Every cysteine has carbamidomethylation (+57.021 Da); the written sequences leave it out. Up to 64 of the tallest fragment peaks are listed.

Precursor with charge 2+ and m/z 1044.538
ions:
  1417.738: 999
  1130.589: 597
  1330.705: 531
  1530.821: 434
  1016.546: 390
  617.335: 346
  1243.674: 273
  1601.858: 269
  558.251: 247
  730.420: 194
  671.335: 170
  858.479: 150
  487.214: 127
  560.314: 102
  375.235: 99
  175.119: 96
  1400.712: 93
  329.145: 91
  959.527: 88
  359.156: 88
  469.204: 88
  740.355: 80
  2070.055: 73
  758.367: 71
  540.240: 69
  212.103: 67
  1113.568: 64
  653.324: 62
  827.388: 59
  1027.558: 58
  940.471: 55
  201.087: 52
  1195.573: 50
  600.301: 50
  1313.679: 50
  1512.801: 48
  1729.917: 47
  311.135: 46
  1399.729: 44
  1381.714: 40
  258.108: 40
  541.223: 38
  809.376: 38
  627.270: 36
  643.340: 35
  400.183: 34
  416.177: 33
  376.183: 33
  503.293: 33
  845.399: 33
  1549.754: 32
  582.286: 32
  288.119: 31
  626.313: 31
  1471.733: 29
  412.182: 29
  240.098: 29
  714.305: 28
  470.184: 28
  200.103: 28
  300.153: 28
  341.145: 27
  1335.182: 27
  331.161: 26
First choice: ASAEQALSSLNGTQLGGQSIR
Assignment confidence: almost certain
Alternatives: n/a
Calculated mass: 2087.0607 Da
Matched intensity: 92%
Protein match: Polyadenylate-binding protein RBP45 (LOC104242357, A0A1U7Y194)
Measured neutral mass: 2087.061 Da
Residues whose order the peaks leave open: A1-E4, S19-I20
Fragment annotation:
175.119: y1+
200.103: QA internal
201.087: AE internal
212.103: b3-H2O+
240.098: EQ-H2O internal
258.108: EQ internal
288.119: SAE internal
311.135: AEQ-H2O internal
329.145: AEQ internal
331.161: a4+
341.145: b4-H2O+
359.156: b4+
375.235: y3+
400.183: AEQA internal
416.177: SAEQ internal
469.204: b5-H2O+
470.184: b5-NH3+
487.214: b5+
503.293: y4+
540.240: b6-H2O+
541.223: b6-NH3+
558.251: b6+
560.314: y5+
617.335: y6+
643.340: a7+
653.324: b7-H2O+
671.335: b7+
730.420: y7+
740.355: b8-H2O+
758.367: b8+
827.388: b9-H2O+
845.399: b9+
858.479: y8+
940.471: b10-H2O+
959.527: y9+
1016.546: y10+
1113.568: y11-NH3+
1130.589: y11+
1243.674: y12+
1313.679: y13-NH3+
1330.705: y13+
1399.729: y14-H2O+
1400.712: y14-NH3+
1417.738: y14+
1471.733: b15+
1512.801: y15-H2O+
1530.821: y15+
1601.858: y16+
1729.917: y17+

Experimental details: The analysed material came from Nicotiana benthamiana. Formaldehyde-fixed leaves; FANS then FAPS of CoilinA-GFP particles, ultracentrifugation; or TurboID biotin labelling with streptavidin enrichment. SDS-PAGE in-gel digestion, C18 StageTips; nanoLC-MS/MS on Exploris 480 (top20 HCD) or Q Exactive HF (top7). Sample conditions: material: leaf nuclear fractions and isolated Cajal bodies; extract: fluorescence-activated sorted nuclei and particles, crosslink reversed; method: label-free, Orbitrap Exploris 480, top20 HCD; pooled peak list. Digestion of the proteins employed trypsin. Fragments with a clear isotope pattern were recalculated as singly charged ions.